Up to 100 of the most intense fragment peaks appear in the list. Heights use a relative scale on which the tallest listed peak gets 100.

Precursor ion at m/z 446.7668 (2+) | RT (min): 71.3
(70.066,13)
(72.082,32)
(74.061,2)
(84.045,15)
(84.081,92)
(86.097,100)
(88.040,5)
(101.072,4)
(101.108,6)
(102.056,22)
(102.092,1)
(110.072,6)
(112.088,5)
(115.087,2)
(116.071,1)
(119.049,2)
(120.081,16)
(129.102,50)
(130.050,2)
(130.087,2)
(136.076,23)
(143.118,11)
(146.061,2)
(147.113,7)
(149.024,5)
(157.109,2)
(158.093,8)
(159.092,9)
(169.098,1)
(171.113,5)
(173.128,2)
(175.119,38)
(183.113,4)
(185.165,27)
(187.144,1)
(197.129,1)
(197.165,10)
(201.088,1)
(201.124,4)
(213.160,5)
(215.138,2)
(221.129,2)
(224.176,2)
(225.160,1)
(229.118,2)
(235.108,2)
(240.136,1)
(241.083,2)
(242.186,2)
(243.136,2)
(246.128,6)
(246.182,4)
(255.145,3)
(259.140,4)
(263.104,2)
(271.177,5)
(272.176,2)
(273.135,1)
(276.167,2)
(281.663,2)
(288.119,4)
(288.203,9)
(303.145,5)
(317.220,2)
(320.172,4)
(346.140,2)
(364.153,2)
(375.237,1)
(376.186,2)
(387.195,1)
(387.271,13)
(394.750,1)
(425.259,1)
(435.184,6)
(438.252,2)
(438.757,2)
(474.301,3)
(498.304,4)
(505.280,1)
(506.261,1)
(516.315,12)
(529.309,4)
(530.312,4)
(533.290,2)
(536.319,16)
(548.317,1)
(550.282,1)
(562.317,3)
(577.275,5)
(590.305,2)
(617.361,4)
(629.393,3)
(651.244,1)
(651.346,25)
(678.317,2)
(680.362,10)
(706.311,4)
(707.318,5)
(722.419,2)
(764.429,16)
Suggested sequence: KLDFLTR [0.95]
Modified residues: none | Chemical formula: C41H69N11O11 | Error: +1.4 ppm | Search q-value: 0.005
Peak annotations:
| m/z | ion |
|---|---|
| 175.119 | y1 |
| 276.167 | y2 |
| 536.319 | y4 |
| 651.346 | y5 |
| 764.429 | y6 |
| 242.186 | b2 |
| 617.361 | b5 |
| 157.109 | y1-H2O |
| 158.093 | y1-NH3 |
| 259.140 | y2-NH3 |
| 224.176 | b2-H2O |
| 225.160 | b2-NH3 |
| 101.108 | a1 |
| 438.252 | p-NH3(2+) |
| 376.186 | int(LDF) |
| 74.061 | immonium T |
| 84.081 | immonium K-NH3 |
| 86.097 | immonium L/I |
| 88.040 | immonium D |
| 112.088 | immonium R-NH3 |
| 120.081 | immonium F |
| 438.757 | p-NH3(2+) M+1 |
Probably mixed in: YRQEELEVLR/3 at m/z 445.57, with y2 288.203, b2 320.172, y3 387.271, y4 516.315, b4 577.275, y5 629.393, b5 706.311

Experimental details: The sample was taken from Glycine max. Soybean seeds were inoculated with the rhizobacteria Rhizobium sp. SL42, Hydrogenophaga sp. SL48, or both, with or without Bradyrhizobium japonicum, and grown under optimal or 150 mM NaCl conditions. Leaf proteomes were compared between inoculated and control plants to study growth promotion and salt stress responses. Sample details: material: leaf; setting: growth chamber, vermiculite; time: 28 days after planting. Protease used: trypsin. What were the spectra measured on? Q Exactive HF.